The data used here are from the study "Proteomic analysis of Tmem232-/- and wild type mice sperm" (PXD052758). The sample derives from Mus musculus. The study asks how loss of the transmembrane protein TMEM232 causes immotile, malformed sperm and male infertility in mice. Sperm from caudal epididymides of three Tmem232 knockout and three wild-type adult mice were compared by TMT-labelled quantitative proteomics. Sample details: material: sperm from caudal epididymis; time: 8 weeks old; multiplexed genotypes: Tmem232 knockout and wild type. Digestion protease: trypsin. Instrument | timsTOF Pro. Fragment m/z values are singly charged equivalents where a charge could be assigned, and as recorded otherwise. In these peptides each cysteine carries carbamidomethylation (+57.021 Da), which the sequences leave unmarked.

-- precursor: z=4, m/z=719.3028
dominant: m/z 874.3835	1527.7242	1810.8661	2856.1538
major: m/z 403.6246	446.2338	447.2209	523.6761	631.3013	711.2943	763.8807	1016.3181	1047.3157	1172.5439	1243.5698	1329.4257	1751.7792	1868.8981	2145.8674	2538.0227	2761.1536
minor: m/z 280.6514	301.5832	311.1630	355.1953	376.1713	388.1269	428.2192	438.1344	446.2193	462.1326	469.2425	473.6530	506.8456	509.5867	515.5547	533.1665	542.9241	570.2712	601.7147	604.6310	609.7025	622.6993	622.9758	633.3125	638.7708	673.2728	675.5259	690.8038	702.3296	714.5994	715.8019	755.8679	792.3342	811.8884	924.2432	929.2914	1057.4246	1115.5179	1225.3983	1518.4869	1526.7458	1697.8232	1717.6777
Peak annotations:
311.1630 → y5(2+)
2145.8674 → y19
1751.7792 → b17
Putative peptide: GGEKVEETVSESSSESEEDEEPPDHR 50%